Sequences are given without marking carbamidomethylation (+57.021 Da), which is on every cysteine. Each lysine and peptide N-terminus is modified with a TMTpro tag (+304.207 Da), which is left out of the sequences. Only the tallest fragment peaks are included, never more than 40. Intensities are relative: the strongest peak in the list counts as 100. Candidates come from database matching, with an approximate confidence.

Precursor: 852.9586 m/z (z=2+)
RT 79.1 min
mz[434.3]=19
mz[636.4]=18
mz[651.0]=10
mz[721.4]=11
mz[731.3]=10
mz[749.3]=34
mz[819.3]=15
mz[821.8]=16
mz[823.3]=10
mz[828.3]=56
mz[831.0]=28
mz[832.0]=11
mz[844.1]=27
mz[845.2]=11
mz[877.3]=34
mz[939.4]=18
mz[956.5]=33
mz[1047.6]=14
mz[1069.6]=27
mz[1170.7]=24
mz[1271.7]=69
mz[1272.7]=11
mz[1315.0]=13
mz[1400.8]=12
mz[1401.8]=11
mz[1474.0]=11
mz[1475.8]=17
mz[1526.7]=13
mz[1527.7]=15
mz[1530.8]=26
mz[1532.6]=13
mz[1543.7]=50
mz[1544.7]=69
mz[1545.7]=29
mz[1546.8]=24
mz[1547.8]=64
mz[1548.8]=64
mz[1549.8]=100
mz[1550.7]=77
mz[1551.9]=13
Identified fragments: 828.3 y8, 956.5 y9 +Q, 1069.6 y10 +I, 1170.7 y11 +T, 1271.7 y12 +T, 434.3 b1 +E, 636.4 b3 +TT, 749.3 b4 +I, 877.3 b5 +Q, 1047.6 b7 +GL, 1530.8 b12, 939.4 y9-17, 731.3 b4-18, 721.4 a4, 844.1 precursor-18(2+), 1272.7 y12 isotope
Plausible peptides:
- ETTIQGLD[-18.0106]GLSER | likely, 70%
- ETTIQGLDGLS[-18.0106]ER | unlikely, 15%
These differ only in where the modification sits.
Observed mass: 1703.903 Da

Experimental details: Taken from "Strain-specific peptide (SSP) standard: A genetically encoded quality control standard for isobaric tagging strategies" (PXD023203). The sample was sourced from Mus musculus. Experimental condition: material: liver; mixed channels: liver from 8 mouse strains (129S1/SvImJ, A/J, C57BL/6J, CAST/EiJ, NOD/ShiLtJ, NZO/HlLtJ, PWK/PhJ, WSB/EiJ). Proteolysis was carried out with trypsin. Note that the data were acquired on Orbitrap Eclipse with CID fragmentation. Low-resolution MS/MS; allow 0.5 m/z on fragment masses.